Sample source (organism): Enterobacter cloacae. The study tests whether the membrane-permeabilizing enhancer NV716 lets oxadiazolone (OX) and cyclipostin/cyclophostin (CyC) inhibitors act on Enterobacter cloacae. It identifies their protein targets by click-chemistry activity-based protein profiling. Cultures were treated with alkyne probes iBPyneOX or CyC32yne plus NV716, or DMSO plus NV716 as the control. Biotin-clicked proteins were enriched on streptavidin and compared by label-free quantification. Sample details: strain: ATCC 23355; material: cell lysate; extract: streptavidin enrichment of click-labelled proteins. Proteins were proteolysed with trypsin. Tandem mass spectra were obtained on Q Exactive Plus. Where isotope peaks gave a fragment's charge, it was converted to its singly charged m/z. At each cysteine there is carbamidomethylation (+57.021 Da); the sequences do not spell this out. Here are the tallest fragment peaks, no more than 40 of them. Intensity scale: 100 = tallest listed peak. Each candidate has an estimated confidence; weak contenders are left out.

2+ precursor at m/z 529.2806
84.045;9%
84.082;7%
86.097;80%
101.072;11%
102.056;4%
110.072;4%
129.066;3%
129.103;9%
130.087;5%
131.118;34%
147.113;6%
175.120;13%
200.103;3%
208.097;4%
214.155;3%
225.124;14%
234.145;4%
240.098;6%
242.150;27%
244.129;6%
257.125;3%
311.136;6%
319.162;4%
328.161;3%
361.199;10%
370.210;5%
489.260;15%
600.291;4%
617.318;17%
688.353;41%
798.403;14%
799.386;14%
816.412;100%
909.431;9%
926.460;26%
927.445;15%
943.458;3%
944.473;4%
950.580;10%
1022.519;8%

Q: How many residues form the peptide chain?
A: The peptide is 8 residues long.

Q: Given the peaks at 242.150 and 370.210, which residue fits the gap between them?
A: Gap of 128.060 observed, consistent with residue mass 128.059 for glutamine (Q).

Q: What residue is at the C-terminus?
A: Arginine [R].

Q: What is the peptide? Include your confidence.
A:
* LQQAQQWR 99%

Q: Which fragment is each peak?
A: Imm-Q-NH3 84.045; Imm-L/I 86.097; Imm-Q 101.072; y(1) 175.120; int QA 200.103; a(2) 214.155; b(2)-NH3 225.124; b(2) 242.150; int QQ 257.125; int QQA 328.161; y(2) 361.199; b(3) 370.210; y(3) 489.260; y(4)-NH3 600.291; y(4) 617.318; y(5) 688.353; y(6)-NH3 799.386; y(6) 816.412; y(7)-NH3 927.445; y(7) 944.473

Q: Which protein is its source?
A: Ribosomal RNA large subunit methyltransferase I (rlmI, A0A4Q2E6P0), residues 83 to 90.

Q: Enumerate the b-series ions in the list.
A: b2 and b3.